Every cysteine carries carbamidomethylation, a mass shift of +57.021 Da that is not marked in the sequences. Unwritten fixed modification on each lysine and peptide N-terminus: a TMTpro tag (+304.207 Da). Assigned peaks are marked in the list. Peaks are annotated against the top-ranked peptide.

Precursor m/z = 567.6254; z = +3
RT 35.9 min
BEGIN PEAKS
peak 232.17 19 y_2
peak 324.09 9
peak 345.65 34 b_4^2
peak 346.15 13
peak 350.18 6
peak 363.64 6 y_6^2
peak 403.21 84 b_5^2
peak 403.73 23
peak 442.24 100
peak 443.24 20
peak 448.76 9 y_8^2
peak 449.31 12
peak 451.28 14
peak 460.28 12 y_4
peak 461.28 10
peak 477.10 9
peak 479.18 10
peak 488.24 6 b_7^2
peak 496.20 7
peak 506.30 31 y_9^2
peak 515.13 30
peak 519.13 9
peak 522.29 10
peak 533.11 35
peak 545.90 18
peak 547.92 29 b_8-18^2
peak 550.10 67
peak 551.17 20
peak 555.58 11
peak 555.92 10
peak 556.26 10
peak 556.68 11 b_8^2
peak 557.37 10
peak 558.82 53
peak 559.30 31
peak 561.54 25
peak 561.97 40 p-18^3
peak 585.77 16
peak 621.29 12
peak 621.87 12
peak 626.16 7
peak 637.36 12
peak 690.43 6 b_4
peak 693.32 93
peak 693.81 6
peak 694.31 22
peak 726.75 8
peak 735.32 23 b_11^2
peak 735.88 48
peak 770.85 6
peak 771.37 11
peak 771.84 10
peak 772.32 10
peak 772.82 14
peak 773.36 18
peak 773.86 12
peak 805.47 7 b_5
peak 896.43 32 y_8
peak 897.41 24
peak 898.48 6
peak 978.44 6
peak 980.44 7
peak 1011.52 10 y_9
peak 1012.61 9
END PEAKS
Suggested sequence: RGGDDGIHEVEGR
Est. probability: 0.99
Other candidates: none found
Mods: only the fixed ones; Calculated mass: 1699.8562 Da; Intensity explained: 28%; Cleavages seen: 6 of 12; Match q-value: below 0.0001; Protein: Trypsin-co-occurring domain-containing protein (KY5_6889, A0A291QK50); Species: Streptomyces formicae; Precursor neutral mass: 1699.854 Da; Order not fixed by the main ion series: R1-D4, G6-I7, V10-E11, G12-R13

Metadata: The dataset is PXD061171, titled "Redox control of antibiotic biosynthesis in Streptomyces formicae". The biological source of the sample is Streptomyces formicae. Sample details: material: whole-cell biomass; medium: SFM agar; time: 5 days growth. Proteolysis: trypsin. Precursors were fragmented using CID; instrument: Orbitrap Eclipse. MS2 resolution: low (0.5 m/z tolerance).